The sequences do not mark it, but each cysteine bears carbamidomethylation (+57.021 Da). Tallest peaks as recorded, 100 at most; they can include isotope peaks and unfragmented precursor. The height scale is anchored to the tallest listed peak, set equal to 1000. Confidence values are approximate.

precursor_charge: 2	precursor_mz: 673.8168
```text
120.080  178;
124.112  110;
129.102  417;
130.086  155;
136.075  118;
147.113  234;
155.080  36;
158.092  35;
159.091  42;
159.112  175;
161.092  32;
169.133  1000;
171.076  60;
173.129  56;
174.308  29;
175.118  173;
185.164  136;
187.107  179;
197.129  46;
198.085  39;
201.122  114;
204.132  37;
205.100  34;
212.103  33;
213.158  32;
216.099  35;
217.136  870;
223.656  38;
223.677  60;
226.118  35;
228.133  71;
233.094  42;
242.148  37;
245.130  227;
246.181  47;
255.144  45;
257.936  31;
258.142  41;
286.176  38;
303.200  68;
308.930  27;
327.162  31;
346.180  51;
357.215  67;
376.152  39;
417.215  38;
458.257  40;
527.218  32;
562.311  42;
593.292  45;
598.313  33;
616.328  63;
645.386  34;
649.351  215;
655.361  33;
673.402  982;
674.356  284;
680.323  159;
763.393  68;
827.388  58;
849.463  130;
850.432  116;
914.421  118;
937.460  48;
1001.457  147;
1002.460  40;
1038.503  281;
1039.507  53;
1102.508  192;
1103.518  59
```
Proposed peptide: IMTSSFSAM(ox)EVK
P(correct): 99%
Modified residues: oxidation on M9 | Calculated monoisotopic mass: 1345.6258 Da | Mass error: -5.0 ppm | Observed mass: 1345.619 Da | Order not shown by the fragments: I1-M2, A8-E10
Peak labels:
y1 147.113
y2 246.181
y5 593.292
y6 680.323
y7 827.388
y8 914.421
y9 1001.457
y10 1102.508
b2 245.130
b3 346.180
y1-H2O 129.102
y1-NH3 130.086
y3-H2O 357.215
y4-CH4SO 458.257
y6-CH4SO 616.328
y7-CH4SO 763.393
y9-CH4SO 937.460
y10-CH4SO 1038.503
a2 217.136
internal-M(ox)EV 376.152
immonium F 120.080
y9 M+1 1002.460
y10-CH4SO M+1 1039.507
y10 M+1 1103.518

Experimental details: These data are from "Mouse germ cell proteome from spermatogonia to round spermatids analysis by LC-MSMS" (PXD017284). The specimen is from Mus musculus. Sample conditions: material: male germ cells; fraction: fraction 4. Protease for the digest: trypsin. The instrument was Q Exactive HF, and the fragmentation method was HCD.